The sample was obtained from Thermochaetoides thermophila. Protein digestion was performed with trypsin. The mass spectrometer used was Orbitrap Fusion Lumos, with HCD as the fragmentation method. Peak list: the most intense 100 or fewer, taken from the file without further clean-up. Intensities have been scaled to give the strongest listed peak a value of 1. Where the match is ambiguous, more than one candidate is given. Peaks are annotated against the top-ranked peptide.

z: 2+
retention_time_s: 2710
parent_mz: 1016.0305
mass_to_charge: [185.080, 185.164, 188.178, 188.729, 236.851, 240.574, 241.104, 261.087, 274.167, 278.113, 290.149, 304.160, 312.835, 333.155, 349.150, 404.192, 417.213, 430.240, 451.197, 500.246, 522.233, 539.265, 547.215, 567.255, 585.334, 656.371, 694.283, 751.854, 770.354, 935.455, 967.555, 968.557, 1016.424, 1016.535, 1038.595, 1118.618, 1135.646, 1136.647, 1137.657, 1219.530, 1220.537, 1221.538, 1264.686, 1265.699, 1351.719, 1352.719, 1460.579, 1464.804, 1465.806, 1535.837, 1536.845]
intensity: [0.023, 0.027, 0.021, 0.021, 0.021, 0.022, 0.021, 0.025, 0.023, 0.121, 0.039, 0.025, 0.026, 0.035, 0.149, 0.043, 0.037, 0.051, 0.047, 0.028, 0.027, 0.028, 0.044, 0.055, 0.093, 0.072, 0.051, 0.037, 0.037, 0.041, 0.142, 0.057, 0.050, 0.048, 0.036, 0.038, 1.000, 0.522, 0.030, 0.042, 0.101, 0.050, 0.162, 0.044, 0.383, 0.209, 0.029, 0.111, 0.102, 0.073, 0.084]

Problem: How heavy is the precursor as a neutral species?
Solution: It is 2030.046 Da, since (m/z − 1.00728) × 2 gives that value.

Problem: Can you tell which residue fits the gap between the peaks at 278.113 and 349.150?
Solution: Taking the difference yields 71.037, in agreement with alanine (A), residue mass 71.037.

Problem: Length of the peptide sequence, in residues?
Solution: 19 residues in total.

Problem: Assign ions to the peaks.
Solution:
* 261.087 = b2-NH3
* 278.113 = b2
* 290.149 = internal AFA
* 304.160 = y2
* 333.155 = internal NAF
* 349.150 = b3
* 404.192 = internal NAFA
* 567.255 = b5
* 585.334 = y5
* 656.371 = y6
* 967.555 = y9
* 968.557 = y9 isotope
* 1038.595 = y10
* 1118.618 = y11-NH3
* 1135.646 = y11
* 1136.647 = y11 isotope
* 1137.657 = y11 2nd isotope
* 1264.686 = y12
* 1265.699 = y12 isotope
* 1351.719 = y13
* 1352.719 = y13 isotope
* 1464.804 = y14
* 1465.806 = y14 isotope
* 1535.837 = y15
* 1536.845 = y15 isotope

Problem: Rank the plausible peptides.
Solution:
- YNAFALSEPAPTLAPAIER - high, 99%